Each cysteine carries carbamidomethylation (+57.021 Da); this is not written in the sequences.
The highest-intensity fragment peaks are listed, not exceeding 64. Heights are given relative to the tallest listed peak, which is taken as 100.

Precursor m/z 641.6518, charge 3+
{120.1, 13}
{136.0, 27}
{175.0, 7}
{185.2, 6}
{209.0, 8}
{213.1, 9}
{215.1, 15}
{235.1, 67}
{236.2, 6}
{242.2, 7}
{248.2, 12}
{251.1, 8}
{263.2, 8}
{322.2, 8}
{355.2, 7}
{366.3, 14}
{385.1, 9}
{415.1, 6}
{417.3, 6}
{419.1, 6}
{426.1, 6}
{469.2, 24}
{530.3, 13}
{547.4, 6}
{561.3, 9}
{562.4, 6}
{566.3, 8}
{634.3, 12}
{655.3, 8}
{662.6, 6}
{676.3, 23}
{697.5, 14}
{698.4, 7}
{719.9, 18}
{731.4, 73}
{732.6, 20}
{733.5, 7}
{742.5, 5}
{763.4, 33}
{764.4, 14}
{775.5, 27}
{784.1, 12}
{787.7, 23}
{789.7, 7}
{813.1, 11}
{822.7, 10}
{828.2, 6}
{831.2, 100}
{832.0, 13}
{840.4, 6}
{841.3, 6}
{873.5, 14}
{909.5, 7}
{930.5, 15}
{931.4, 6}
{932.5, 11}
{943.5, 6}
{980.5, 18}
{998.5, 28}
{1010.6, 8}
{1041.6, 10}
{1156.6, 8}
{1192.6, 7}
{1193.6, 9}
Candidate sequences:
1. DFSTYRPLPDPSVWSR (prob. 0.99)
Formula: C88H127N23O26
Calculated monoisotopic mass: 1921.9323 Da
Error: +0.7 ppm
Backbone bonds with an ion: 8 of 15
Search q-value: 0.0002
Protein: Myogenesis-regulating glycosidase (MYORG, Q6NSJ0)
Assigned peaks: immonium F at 120.1 | immonium Y at 136.0 | y1+ at 175.0 | a2+ at 235.1 | b2+ at 263.2 | a3+ at 322.2 | y6++ at 366.3 | b9-H2O++ or y4-NH3+ at 530.3 | y4+ at 547.4 | y5+ at 634.3 | y11++ at 655.3 | y6+ at 731.4 | y6+ iso1 at 732.6 | y13++ at 787.7 | y14++ at 831.2 | y8+ at 943.5 | b8+ at 980.5 | b10+ at 1192.6

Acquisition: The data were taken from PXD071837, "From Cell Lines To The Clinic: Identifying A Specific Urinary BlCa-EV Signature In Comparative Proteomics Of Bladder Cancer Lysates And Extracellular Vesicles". Source organism: Homo sapiens. The protease used was trypsin. Spectra from Orbitrap Eclipse, fragmentation method HCD. Low-resolution MS/MS; allow 0.5 m/z on fragment masses.